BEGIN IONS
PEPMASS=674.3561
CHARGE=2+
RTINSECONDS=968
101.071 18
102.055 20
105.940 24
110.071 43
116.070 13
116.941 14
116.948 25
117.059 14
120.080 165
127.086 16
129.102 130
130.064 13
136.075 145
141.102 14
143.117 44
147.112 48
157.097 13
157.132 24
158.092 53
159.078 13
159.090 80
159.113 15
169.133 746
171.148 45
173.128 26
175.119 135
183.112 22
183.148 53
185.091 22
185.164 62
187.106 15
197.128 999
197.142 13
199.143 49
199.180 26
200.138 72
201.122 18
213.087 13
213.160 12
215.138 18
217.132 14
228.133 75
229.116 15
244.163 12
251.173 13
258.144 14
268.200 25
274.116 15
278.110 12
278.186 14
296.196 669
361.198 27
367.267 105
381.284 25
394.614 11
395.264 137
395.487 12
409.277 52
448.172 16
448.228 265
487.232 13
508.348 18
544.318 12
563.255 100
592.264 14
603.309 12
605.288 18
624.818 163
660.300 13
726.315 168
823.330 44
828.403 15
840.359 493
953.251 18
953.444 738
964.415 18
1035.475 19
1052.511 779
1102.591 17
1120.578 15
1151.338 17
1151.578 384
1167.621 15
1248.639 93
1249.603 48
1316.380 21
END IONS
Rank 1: VPVVINYDSWR
How sure: secure
Other contenders: none found
Error: -0.5 ppm
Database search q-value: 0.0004
Source protein: Uncharacterized protein (DDB_G0273247, Q557C7)
Taxon: Dictyostelium discoideum
Residues whose order the peaks leave open: none
Identified fragments:
175.119: y1
361.198: y2
448.228: y3
563.255: y4
726.315: y5
840.359: y6
953.444: y7
1052.511: y8
1151.578: y9
1248.639: y10
624.818: y10^2
197.128: b2
296.196: b3
395.264: b4
508.348: b5
158.092: y1-NH3
823.330: y6-NH3
1035.475: y8-NH3
278.186: b3-H2O
169.133: a2
268.200: a3
367.267: a4
171.148: internal VV-CO
185.164: internal VI-CO
199.143: internal VV
200.138: internal IN-CO
213.160: internal VI
228.133: internal IN
274.116: internal SW
278.110: internal NY
409.277: internal PVVI
136.075: imm Y
159.090: imm W

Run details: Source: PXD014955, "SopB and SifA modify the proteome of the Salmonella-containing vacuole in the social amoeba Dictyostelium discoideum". The study covers Dictyostelium discoideum and Salmonella enterica subsp. enterica serovar Typhimurium str. 14028S. Sample details: fraction: gel slice 3. Digestion was done with trypsin. Acquisition: HCD on Q Exactive.